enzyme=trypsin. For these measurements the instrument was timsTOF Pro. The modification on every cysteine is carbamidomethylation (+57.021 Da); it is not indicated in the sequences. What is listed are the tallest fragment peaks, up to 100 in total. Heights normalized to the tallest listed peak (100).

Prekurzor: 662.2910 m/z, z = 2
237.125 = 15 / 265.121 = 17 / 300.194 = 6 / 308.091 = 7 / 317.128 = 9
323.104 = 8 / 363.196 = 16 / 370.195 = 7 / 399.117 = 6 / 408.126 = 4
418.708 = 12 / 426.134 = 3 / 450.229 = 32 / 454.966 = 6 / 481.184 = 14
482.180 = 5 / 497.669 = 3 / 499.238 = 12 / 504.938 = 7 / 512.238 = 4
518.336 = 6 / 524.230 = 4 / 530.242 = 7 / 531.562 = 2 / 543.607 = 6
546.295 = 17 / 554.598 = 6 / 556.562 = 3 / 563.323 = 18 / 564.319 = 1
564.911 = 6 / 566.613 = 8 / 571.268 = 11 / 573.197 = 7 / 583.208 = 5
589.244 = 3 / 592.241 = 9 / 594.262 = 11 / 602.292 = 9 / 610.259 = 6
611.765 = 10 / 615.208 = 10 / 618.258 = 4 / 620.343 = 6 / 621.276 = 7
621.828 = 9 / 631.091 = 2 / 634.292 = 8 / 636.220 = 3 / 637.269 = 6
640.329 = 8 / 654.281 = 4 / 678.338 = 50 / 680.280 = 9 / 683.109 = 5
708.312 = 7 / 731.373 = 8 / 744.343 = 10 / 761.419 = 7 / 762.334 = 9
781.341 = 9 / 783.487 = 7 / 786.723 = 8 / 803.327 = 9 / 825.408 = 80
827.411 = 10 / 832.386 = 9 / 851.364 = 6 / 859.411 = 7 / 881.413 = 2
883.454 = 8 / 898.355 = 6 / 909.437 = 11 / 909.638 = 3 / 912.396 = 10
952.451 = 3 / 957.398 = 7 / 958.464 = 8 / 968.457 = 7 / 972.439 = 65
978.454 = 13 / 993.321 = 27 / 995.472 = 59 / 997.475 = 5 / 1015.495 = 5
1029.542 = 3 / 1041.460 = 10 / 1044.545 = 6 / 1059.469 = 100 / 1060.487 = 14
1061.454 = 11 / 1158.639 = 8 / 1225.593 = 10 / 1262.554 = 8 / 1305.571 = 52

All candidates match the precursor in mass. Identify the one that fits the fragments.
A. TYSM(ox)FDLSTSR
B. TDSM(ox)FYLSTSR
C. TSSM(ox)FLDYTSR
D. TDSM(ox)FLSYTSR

The answer is TYSM(ox)FDLSTSR, option A.

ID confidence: 0.99
Annotation:
mz,ion
237.125,a2
265.121,b2
363.196,y3
450.229,y4
530.242,y9^2+
546.295,y5-NH3
563.323,y5
611.765,y10^2+
678.338,y6
825.408,y7
972.439,y8
995.472,y9-CH4SO
1041.460,y9-H2O
1059.469,y9